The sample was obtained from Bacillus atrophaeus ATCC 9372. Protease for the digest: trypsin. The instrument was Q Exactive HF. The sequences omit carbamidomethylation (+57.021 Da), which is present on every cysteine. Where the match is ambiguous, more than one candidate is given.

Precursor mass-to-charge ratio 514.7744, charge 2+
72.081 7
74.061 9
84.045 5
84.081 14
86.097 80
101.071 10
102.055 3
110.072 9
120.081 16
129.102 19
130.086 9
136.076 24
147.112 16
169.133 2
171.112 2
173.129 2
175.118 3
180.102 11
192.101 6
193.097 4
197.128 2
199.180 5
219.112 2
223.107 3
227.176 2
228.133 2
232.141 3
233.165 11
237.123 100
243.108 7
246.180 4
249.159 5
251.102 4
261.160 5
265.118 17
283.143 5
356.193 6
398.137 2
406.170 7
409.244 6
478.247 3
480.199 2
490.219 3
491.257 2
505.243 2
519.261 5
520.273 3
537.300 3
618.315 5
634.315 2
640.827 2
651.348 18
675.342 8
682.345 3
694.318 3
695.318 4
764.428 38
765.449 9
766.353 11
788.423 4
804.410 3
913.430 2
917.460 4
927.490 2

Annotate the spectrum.
147.112 -> y(1), 246.180 -> y(2), 409.244 -> y(3), 537.300 -> y(4), 651.348 -> y(5), 764.428 -> y(6), 927.490 -> y(7), 265.118 -> b(2), 129.102 -> y(1)-H2O, 130.086 -> y(1)-NH3, 520.273 -> y(4)-NH3, 634.315 -> y(5)-NH3, 74.061 -> a(1), 237.123 -> a(2), 228.133 -> internal LN, 243.108 -> internal NQ, 356.193 -> internal LNQ, 406.170 -> internal NQY, 505.243 -> internal NQYV, 72.081 -> Imm-V, 84.045 -> Imm-Q-NH3, 84.081 -> Imm-K-NH3, 86.097 -> Imm-L/I, 101.071 -> Imm-Q, 136.076 -> Imm-Y

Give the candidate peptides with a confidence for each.
TYLNQYVK - firm
Further peaks fit a co-eluting peptide: IM(+15.99)SYIEIGKEEGR/3 at m/z 514.26, with 175.118 -> y(1), 232.141 -> y(2), 618.315 -> y(5), 675.342 -> y(6), 788.423 -> y(7), 917.460 -> y(8)